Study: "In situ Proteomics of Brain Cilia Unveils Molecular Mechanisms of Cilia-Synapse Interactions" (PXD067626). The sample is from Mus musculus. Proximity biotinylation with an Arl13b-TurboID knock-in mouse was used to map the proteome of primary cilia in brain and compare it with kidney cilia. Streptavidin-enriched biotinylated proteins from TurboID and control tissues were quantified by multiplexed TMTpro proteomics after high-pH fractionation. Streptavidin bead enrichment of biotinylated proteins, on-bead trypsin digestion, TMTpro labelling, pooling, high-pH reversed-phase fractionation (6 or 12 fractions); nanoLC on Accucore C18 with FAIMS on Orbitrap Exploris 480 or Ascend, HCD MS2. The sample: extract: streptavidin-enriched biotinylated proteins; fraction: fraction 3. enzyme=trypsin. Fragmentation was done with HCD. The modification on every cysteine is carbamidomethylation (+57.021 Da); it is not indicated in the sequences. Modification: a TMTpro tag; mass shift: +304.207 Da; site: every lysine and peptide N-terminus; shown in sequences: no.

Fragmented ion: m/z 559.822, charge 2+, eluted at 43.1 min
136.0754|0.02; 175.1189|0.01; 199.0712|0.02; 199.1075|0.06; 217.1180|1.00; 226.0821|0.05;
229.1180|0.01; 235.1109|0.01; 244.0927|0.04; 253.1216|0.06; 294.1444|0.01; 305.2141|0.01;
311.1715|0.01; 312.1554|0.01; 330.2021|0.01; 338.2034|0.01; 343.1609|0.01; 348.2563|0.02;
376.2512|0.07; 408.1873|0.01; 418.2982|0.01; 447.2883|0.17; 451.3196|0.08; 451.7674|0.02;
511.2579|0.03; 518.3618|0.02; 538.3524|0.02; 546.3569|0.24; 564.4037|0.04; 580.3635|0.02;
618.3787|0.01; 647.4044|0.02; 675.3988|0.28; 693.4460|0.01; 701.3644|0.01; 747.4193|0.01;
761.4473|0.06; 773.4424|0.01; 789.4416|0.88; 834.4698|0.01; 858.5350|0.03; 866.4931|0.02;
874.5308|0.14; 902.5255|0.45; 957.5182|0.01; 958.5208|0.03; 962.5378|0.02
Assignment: AAVENLPT (99%)
Calculated mass: 1117.6304 Da
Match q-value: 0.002
Protein: Importin subunit beta-1 (Kpnb1, P70168)
Protein positions: 28-35
Measured neutral mass: 1117.629 Da
Specificity: one end was not made by the enzyme
Residues whose order the peaks leave open: P7-T8
Identified fragments:
mz,ion
199.1075,y2-H2O
217.1180,y2
226.0821,int. EN-H2O
229.1180,int. VE
244.0927,int. EN
305.2141,whole tag
330.2021,y3
343.1609,int. VEN
348.2563,a1
376.2512,b1
447.2883,b2
518.3618,a3
546.3569,b3
647.4044,a4
675.3988,b4
761.4473,a5
789.4416,b5
874.5308,a6
902.5255,b6